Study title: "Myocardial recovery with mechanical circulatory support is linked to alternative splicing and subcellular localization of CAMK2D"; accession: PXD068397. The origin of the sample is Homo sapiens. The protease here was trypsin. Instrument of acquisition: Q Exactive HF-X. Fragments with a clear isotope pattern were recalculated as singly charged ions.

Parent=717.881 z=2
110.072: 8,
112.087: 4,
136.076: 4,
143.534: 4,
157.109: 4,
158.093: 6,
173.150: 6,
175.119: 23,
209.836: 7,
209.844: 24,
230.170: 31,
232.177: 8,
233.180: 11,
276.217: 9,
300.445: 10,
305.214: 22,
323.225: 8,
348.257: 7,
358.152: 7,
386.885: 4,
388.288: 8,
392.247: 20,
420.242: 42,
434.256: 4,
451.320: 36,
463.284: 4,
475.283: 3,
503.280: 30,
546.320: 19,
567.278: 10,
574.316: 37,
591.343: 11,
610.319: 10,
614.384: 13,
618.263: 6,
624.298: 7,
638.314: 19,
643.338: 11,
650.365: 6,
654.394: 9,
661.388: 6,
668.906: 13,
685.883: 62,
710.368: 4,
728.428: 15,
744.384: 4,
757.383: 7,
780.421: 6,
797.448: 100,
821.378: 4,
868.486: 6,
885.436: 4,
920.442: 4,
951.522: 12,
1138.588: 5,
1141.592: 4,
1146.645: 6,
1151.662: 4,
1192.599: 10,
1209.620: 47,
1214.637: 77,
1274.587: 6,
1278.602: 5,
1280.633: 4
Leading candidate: (+304.21)-DM(+15.99)AS(-18.01)NYK(+304.21) (90%)
Bond coverage: 6 of 6
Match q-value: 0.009
Neutral mass: 1433.747 Da
Assignments: imm Y = 136.08, whole tag = 305.21, a1 = 392.25, b1 = 420.24, y1 = 451.32, b2-CH4SO = 503.28, b2 = 567.28, b3-CH4SO = 574.32, a3 = 610.32, y2 = 614.38, b3 = 638.31, b4-CH4SO = 643.34, precursor-CH4SO++ = 685.88, y3 = 728.43, b5-CH4SO = 757.38, y4-NH3 = 780.42, y4 = 797.45, b5 = 821.38, y5 = 868.49, b6-CH4SO = 920.44, y6-CH4SO = 951.52